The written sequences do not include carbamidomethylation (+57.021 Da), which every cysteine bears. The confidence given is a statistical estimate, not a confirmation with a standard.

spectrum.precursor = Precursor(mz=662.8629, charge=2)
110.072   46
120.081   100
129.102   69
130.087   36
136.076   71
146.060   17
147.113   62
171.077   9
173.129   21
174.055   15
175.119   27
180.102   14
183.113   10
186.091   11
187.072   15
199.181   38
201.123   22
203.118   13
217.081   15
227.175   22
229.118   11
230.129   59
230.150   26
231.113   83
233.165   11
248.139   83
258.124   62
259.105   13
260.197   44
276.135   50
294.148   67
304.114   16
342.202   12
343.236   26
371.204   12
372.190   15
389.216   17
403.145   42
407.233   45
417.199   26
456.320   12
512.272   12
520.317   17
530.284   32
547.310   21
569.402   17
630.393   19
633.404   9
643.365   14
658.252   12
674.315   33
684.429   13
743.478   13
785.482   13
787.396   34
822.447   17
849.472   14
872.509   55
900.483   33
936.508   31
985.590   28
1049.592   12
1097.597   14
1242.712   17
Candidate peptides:
1) QFISTDLLLM[+15.9949]K: very strong
Modifications: oxidation on M10; Formula: C60H101N13O18S; Theoretical neutral mass: 1323.7108 Da; Error: +0.3 ppm; Intensity explained: 65%; Cleavages seen: 8 of 10; Order taken from the database: Q1-F2, T5-D6
Fragment ions:
m/z 147.11: y1
m/z 294.15: y2
m/z 407.23: y3
m/z 520.32: y4
m/z 633.40: y5
m/z 849.47: y7
m/z 936.51: y8
m/z 1049.59: y9
m/z 276.14: b2
m/z 389.22: b3
m/z 129.10: y1-H2O
m/z 130.09: y1-NH3
m/z 230.15: y2-CH4SO
m/z 343.24: y3-CH4SO
m/z 456.32: y4-CH4SO
m/z 569.40: y5-CH4SO
m/z 684.43: y6-CH4SO
m/z 785.48: y7-CH4SO
m/z 872.51: y8-CH4SO
m/z 985.59: y9-CH4SO
m/z 258.12: b2-H2O
m/z 259.11: b2-NH3
m/z 371.20: b3-H2O
m/z 372.19: b3-NH3
m/z 674.32: b6-H2O
m/z 787.40: b7-H2O
m/z 900.48: b8-H2O
m/z 248.14: a2
m/z 173.13: IS-CO internal
m/z 183.11: IS-H2O internal
m/z 199.18: LL-CO internal
m/z 201.12: IS internal
m/z 217.08: TD internal
m/z 227.18: LL internal
m/z 229.12: DL internal
m/z 304.11: STD internal
m/z 342.20: DLL internal
m/z 417.20: ISTD internal
m/z 120.08: immonium F

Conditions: Species listed for the study: Spodoptera frugiperda and Trichoplusia ni. Protein digestion was performed with trypsin. The peak lists were processed by MaxQuant, which moves fragments of known charge to their 1+ m/z.